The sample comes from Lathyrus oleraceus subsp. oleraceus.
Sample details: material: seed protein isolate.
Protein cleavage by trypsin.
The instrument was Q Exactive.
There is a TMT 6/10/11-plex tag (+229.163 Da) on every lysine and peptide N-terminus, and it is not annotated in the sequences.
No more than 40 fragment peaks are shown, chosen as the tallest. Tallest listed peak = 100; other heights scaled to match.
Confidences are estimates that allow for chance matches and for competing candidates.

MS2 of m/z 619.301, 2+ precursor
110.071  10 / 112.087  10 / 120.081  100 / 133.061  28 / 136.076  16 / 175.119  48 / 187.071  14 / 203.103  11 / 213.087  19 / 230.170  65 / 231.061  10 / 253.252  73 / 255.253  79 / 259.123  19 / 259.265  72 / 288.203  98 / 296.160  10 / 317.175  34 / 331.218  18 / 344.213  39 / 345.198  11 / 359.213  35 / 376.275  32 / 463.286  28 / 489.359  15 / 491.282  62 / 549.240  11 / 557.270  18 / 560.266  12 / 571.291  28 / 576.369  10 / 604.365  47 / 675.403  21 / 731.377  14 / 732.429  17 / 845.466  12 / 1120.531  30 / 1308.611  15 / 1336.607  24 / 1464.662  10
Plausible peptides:
* NFLAGEEDN (confidence 99%)
Mods: only the fixed ones | Chemical formula: C50[13C]4H81N12[15N]O20 | Calculated mass: 1236.5825 Da | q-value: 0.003 | Neutral mass: 1236.587 Da | Peptide ends: one end was not made by the enzyme | Residues whose order the peaks leave open: E6-D8
Labelled peaks: imm. F = 120.081; whole tag = 230.170; b2 = 491.282; b3 = 604.365; b1 = 344.213; a2 = 463.286; y1 = 133.061; b4 = 675.403; b5 = 732.429; y2-NH3 = 231.061; a3 = 576.369